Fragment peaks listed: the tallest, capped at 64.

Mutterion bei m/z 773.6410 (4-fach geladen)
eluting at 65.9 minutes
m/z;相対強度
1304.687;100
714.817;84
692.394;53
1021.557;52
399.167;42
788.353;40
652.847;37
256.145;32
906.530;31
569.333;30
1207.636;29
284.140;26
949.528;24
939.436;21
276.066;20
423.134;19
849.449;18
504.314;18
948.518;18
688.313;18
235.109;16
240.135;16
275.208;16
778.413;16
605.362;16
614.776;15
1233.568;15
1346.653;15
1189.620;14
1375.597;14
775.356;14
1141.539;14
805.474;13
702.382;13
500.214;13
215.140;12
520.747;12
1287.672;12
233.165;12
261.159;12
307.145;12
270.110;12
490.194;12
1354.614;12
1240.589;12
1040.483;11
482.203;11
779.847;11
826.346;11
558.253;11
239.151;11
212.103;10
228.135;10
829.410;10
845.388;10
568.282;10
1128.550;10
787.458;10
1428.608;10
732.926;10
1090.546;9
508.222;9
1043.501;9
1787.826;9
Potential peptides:
- AEGDGKMHITLC[Carbamidomethyl]DFIVPWDTLSTTQKK	confident
Chemical formula: C136H215N35O43S2 | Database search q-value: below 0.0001 | Organism: Homo sapiens | Stretches of unproven order: A1-K6, M7-H8, L11-D13, T24-Q25
Annotated peaks: {"int. IT": 215.140, "int. FI-CO": 233.165, "int. PW-CO": 256.145, "int. FI": 261.159, "y2": 275.208, "int. C[Carbamidomethyl]D": 276.066, "int. PW": 284.140, "int. PWD": 399.167, "int. C[Carbamidomethyl]DF": 423.134, "int. TLC[Carbamidomethyl]D": 490.194, "int. PWDT": 500.214, "y4": 504.314, "b10++": 520.747, "b6": 558.253, "b11-H2O++": 568.282, "y5": 605.362, "y11++": 652.847, "y6": 692.394, "y12++": 702.382, "b13++": 714.817, "b14++": 788.353, "y7": 805.474, "b8": 826.346, "y8": 906.530, "b9": 939.436, "y9": 1021.557, "b10": 1040.483, "y10-H2O": 1189.620, "y10": 1207.636, "y11-NH3": 1287.672, "y11": 1304.687}

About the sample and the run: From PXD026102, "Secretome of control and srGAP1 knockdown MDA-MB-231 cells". The analysed material came from Homo sapiens. The peptides result from digestion with trypsin. Mass spectrometer: Q Exactive HF.